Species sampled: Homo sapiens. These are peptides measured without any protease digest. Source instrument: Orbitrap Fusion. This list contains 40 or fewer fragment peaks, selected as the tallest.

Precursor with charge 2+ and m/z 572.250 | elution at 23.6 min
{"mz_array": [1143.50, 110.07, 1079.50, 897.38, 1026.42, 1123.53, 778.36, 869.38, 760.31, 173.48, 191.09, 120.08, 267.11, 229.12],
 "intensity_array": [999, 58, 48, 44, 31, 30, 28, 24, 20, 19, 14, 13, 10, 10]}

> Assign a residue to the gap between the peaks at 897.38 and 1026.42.
Taking the difference yields 129.04, in agreement with glutamate (E), residue mass 129.04.

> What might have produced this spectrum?
M[Oxidation]AFHQEHEV
How sure: secure, 99%

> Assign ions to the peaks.
| m/z | ion |
|---|---|
| 110.07 | imm H |
| 120.08 | imm F |
| 191.09 | a(2) |
| 229.12 | y(2)-H2O |
| 760.31 | b(6) |
| 778.36 | y(6) |
| 897.38 | b(7) |
| 1026.42 | b(8) |

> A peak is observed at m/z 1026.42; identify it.
m/z 1026.42 corresponds to b(8), i.e. the first 8 residues (MAFHQEHE), charge 1+.